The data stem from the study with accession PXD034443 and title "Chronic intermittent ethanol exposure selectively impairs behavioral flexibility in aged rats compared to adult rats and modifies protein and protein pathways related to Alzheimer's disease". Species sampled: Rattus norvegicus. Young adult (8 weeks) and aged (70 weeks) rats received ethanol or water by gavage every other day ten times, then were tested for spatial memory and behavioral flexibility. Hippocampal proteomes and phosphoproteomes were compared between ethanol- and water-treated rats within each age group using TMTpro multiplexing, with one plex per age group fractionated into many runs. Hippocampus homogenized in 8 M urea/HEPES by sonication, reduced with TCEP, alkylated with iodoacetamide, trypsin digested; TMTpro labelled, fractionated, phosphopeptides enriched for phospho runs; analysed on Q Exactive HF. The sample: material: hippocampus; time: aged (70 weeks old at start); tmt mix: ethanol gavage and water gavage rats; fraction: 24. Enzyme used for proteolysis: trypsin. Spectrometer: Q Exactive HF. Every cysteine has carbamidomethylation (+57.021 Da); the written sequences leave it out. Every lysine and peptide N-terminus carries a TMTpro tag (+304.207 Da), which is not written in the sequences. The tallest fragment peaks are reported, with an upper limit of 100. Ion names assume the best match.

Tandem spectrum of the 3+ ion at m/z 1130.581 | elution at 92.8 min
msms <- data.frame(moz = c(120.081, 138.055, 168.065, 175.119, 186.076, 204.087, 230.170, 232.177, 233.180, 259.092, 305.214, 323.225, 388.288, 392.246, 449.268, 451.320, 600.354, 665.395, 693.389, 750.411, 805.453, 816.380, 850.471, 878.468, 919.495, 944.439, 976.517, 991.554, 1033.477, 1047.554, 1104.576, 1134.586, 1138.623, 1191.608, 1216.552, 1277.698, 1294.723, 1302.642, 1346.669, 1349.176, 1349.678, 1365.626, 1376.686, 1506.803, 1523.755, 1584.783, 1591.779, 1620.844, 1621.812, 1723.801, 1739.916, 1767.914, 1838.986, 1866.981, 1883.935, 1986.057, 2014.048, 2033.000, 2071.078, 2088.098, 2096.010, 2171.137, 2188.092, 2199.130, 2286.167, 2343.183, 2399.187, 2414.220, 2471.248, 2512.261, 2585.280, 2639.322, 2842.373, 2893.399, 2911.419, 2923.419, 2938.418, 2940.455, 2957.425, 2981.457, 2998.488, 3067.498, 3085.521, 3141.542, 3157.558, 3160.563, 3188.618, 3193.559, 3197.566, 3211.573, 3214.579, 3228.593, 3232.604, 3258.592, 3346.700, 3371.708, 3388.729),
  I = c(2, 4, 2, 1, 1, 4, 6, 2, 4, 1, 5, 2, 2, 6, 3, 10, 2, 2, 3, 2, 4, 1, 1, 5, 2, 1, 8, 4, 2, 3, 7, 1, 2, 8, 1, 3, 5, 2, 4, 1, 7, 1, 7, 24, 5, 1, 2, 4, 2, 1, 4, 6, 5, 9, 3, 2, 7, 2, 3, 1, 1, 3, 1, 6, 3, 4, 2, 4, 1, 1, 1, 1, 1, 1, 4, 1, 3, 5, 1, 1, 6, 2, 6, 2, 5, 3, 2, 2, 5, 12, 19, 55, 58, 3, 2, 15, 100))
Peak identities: 120.081 immonium F | 305.214 whole tag | 392.246 b1 | 449.268 b2 | 451.320 y1 | 665.395 a4 | 693.389 b4 | 750.411 b5 | 805.453 y4 | 850.471 a6 | 878.468 b6 | 919.495 y5 | 976.517 y6 | 991.554 b7 | 1047.554 y7 | 1104.576 y8 | 1134.586 b18-18^2+ | 1138.623 b8 | 1191.608 y9 | 1277.698 b9-17 | 1294.723 b9 | 1302.642 y10-17 | 1349.176 y22^2+ | 1376.686 y11 | 1506.803 b11 | 1523.755 y12 | 1620.844 b12 | 1739.916 a13 | 1767.914 b13 | 1838.986 a14 | 1866.981 b14 | 1883.935 y15 | 1986.057 a15 | 2014.048 b15 | 2071.078 b16 | 2096.010 y17 | 2171.137 a17 | 2199.130 b17 | 2286.167 b18 | 2343.183 b19 | 2399.187 y19 | 2414.220 b20 | 2471.248 b21 | 2512.261 y20 | 2585.280 b22 | 2981.457 y25-17 | 2998.488 y25
Candidate: SGPFGQIFRPDNFVFGQSGAGNN[-17.0265]WAK
Estimated confidence: weak
Next best: SGPFGQIFRPDNFVFGQSGAGN[-17.0265]NWAK, very weak
Observed mass: 3388.721 Da